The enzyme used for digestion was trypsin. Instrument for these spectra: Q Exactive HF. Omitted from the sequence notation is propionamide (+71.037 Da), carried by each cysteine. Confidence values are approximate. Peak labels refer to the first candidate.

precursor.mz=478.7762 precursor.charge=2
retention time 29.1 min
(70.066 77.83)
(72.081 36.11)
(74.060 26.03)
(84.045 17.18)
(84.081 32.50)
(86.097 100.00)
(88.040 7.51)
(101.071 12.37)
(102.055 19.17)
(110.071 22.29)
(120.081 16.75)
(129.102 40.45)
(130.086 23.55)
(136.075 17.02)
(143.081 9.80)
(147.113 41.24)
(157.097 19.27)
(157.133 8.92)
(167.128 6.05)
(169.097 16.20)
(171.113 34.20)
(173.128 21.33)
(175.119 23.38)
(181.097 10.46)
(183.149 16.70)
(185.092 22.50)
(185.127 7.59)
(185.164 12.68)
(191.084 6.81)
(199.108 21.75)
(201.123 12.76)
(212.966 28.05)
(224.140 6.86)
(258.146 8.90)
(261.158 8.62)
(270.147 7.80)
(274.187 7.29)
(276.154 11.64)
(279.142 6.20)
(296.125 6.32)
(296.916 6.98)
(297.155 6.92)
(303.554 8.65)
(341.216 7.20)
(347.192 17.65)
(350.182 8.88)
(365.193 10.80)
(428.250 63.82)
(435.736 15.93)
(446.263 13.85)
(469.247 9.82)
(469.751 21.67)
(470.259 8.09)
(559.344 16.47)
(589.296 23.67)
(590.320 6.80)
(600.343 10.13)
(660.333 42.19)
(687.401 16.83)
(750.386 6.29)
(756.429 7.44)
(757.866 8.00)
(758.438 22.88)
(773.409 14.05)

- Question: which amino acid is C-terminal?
  It is lysine (K).

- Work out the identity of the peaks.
  - 147.113: y1
- 276.154: y2
- 347.192: y3
- 446.263: y4
- 559.344: y5
- 687.401: y6
- 758.438: y7
- 428.250: y8++
- 199.108: b2
- 270.147: b3
- 129.102: y1-H2O
- 130.086: y1-NH3
- 258.146: y2-H2O
- 181.097: b2-H2O
- 74.060: a1
- 171.113: a2
- 470.259: prec-NH3++
- 169.097: int PA
- 297.155: int PAQ
- 341.216: int QIV
- 70.066: immonium P
- 72.081: immonium V
- 84.045: immonium E-H2O
- 84.081: immonium K-NH3
- 86.097: immonium L/I
- 101.071: immonium Q
- 102.055: immonium E

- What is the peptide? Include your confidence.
  TPAQIVAEK (prob. 99%)

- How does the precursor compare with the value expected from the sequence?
  m/z (calc) = 478.7742; error = +4.2 ppm.

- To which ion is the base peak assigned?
  m/z: 86.097 | Ion: immonium L/I | Description: the immonium ion of leucine or isoleucine